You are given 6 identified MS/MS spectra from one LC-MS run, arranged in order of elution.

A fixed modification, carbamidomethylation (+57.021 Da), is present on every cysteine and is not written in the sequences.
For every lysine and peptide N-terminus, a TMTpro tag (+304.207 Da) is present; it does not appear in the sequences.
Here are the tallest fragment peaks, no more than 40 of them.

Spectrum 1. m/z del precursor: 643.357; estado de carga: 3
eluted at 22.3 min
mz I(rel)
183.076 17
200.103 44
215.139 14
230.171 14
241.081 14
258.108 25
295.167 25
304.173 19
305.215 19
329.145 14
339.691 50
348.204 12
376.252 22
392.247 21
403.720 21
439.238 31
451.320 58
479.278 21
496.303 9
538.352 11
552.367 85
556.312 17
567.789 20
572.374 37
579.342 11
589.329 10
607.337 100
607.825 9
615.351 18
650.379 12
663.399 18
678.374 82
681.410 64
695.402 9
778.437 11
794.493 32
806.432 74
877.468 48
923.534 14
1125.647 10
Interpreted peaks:
y1 +K 451.320
y2 +T 552.367
y3 +E 681.410
y4 +L 794.493
y5 +E 923.534
b1 +S 392.247
b2 +S 479.278
b3 +Q 607.337
b4 +A 678.374
b5 +Q 806.432
b6 +A 877.468
y3-H2O 663.399
b3-H2O 589.329
a3 579.342
a4 650.379
a5 778.437
internal-QA 200.103
internal-QE 258.108
internal-AQE 329.145
intact tag 305.215
Likeliest peptide: SSQAQAQELETK
How sure: high

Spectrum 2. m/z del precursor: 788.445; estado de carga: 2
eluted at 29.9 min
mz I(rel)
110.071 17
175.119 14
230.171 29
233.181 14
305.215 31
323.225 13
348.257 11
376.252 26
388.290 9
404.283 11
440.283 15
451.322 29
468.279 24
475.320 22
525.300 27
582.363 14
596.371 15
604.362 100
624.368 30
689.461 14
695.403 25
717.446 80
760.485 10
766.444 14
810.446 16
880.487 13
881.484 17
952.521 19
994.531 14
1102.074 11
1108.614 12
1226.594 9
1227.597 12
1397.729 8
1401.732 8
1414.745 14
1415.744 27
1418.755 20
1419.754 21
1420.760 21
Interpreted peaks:
y1 +K 451.322
y2 +M 582.363
y4 +NN 810.446
y5 +A 881.484
y6 +A 952.521
y8 +GV 1108.614
b1 +Y 468.279
b2 +G 525.300
b3 +V 624.368
b4 +A 695.403
b5 +A 766.444
b6 +N 880.487
b7 +N 994.531
a1 440.283
a3 596.371
intact tag 305.215
Likeliest peptide: YGVAANNMK
How sure: high

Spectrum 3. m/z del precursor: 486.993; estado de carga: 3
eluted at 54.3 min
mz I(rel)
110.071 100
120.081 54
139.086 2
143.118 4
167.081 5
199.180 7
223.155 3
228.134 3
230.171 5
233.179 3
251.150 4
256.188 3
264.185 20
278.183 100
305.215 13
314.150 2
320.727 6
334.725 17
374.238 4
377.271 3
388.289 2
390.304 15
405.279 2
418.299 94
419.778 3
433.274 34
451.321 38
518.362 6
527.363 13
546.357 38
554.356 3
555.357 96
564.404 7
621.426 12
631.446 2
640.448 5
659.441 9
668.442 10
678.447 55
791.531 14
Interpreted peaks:
y1 +K 451.321
y2 +I 564.404
y3 +G 621.426
y4 +G 678.447
y5 +I 791.531
b1 +I 418.299
b2 +H 555.357
b2^2 278.183
b3 +L 668.442
b3^2 334.725
b5^2 +IG 419.778
a1 390.304
a2 527.363
a3 640.448
internal-HL-CO 223.155
internal-IGG 228.134
internal-HL 251.150
Imm-H 110.071
intact tag 305.215
Likeliest peptide: IHLIGGIK
How sure: high

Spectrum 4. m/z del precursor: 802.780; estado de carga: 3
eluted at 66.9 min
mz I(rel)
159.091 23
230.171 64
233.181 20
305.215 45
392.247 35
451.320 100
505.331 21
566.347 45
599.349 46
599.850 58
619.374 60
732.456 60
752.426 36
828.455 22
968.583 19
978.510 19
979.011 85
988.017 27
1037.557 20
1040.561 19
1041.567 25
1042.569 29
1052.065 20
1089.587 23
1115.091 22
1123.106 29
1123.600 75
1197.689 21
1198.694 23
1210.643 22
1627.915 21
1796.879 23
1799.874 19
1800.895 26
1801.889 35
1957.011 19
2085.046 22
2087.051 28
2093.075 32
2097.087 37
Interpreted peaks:
y1 +K 451.320
y2 +D 566.347
y3 +W 752.426
b1 +S 392.247
b2 +I 505.331
b3 +N 619.374
b4 +L 732.456
b8 1197.689
b8^2 599.349
b14^2 978.510
b6-NH3 968.583
Imm-W 159.091
intact tag 305.215
b8^2+i 599.850
b8+i 1198.694
Likeliest peptide: SINLPRPDNETLWDK
How sure: high

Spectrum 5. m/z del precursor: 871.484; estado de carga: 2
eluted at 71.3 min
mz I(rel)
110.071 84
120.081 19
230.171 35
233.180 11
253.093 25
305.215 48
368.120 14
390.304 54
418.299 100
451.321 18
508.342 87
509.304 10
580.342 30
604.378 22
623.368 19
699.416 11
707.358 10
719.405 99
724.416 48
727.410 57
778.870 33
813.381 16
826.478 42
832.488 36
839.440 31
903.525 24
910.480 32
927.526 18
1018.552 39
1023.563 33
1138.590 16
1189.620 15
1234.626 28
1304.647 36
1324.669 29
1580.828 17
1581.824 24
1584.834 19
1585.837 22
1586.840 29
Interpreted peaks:
y1 +K 451.321
y2 +G 508.342
y3 +D 623.368
y4 +T 724.416
y5 +D 839.440
y6 +A 910.480
y7 +L 1023.563
y8 +D 1138.590
y9 +W 1324.669
b1 +I 418.299
b2 +W 604.378
b3 +D 719.405
b4 +L 832.488
b5 +A 903.525
b6 +D 1018.552
b8 +TD 1234.626
a1 390.304
intact tag 305.215
Likeliest peptide: IWDLADTDGK
How sure: high

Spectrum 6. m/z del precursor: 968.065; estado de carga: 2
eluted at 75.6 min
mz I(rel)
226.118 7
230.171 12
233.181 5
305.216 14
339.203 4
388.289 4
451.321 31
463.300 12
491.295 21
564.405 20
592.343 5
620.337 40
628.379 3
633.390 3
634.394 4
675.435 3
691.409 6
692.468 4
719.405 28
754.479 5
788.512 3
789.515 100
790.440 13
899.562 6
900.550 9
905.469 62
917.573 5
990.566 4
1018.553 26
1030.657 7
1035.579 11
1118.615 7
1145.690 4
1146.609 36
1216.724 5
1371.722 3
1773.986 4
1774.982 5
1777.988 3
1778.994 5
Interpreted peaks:
y1 +K 451.321
y2 +L 564.405
y3 +Q 692.468
y4 +P 789.515
y5 +Q 917.573
y6 +L 1030.657
y7 +D 1145.690
y8 +A 1216.724
b1 +W 491.295
b2 +E 620.337
b3 +V 719.405
b4 +A 790.440
b5 +D 905.469
b6 +L 1018.553
b7 +Q 1146.609
b9 +PQ 1371.722
y3-NH3 675.435
y5-NH3 900.550
a1 463.300
a2 592.343
a3 691.409
a7 1118.615
internal-QP 226.118
internal-LQP 339.203
intact tag 305.216
Likeliest peptide: WEVADLQPQLK
How sure: high

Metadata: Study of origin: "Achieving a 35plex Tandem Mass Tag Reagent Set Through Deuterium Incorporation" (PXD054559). Organism: Homo sapiens. The sample: material: cells. Enzyme: trypsin. Fragmentation mode: HCD.